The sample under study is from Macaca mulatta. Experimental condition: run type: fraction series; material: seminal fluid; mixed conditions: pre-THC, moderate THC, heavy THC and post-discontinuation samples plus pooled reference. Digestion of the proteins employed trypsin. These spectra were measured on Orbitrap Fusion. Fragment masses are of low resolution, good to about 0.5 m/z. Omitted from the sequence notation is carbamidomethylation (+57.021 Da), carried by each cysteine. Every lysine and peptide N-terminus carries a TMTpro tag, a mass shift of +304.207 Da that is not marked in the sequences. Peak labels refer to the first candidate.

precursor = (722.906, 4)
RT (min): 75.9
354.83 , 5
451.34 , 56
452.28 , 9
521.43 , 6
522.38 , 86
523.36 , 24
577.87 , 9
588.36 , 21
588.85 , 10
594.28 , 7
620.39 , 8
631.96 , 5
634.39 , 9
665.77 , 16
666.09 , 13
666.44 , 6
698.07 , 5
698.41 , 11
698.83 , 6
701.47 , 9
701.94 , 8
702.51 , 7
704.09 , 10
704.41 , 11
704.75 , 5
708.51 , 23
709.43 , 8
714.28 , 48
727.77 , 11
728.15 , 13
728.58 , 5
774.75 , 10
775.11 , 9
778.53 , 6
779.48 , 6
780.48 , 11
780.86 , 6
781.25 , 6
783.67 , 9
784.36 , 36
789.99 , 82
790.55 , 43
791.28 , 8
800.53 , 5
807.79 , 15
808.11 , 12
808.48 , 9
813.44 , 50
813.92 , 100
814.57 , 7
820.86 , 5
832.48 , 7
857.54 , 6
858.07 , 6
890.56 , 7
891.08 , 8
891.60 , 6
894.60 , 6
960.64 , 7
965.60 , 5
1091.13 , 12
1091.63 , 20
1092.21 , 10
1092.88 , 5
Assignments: 522.38 y2; 451.34 y1; 523.36 y2 isotope; 708.51 y3; 1091.13 b15 2+; 452.28 y1 isotope; 701.47 b4-H2O; 709.43 y3 isotope; 620.39 b3; 832.48 b5; 890.56 b11 2+; 960.64 b6; 857.54 y10 2+; 894.60 y5; 354.83 y3 2+
Peptide: DVTVLQNTDGKNTDAWAK (almost certain)
Chemical formula: C108[13C]21H209N27[15N]6O40
Theoretical neutral mass: 2887.5861 Da
Explained intensity: 27%
Neutral mass: 2887.595 Da
Order taken from the database: D1-T3, V4-L5, N7-T8, D9-K11, N12-T13, D14-A15